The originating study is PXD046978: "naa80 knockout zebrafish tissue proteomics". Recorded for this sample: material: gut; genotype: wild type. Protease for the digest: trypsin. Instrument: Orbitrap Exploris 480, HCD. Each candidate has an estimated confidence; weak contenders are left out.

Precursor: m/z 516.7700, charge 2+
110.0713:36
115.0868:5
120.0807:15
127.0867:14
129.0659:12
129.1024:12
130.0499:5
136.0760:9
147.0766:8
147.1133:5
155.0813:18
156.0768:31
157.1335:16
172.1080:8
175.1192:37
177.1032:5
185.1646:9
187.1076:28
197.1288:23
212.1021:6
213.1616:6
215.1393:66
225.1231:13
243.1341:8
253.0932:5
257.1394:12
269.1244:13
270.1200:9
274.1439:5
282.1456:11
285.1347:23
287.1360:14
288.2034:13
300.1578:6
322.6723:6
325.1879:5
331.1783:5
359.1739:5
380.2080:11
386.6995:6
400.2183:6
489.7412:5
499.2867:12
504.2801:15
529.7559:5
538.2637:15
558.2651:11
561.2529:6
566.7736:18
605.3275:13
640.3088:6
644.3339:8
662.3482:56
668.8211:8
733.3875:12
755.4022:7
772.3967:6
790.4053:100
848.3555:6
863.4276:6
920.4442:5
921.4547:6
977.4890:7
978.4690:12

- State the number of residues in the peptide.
  Length: 10 residues.

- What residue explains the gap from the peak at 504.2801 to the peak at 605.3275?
  The distance between the peaks is 101.0474, which fits the residue mass of threonine (T), 101.0477.

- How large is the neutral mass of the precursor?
  Multiplying (m/z − 1.00728) by 2 gives a neutral mass of 1031.525 Da.

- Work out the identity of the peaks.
  internal-GA at 129.0659, y1 at 175.1192, a2 at 215.1393, b2-H2O at 225.1231, b2 at 243.1341, b3-H2O at 282.1456, internal-GAGT at 287.1360, y2 at 288.2034, b3 at 300.1578, y6-H2O²⁺ at 322.6723, y8-H2O²⁺ at 386.6995, y3-NH3 at 400.2183, y4 at 504.2801, y5 at 605.3275, y6-H2O at 644.3339, y6 at 662.3482, y7 at 733.3875, y8-H2O at 772.3967, y8 at 790.4053

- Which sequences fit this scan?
  * EIGAGTSEIR [99%]

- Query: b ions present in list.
  b2 and b3.

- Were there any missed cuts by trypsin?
  Missed sites: 0.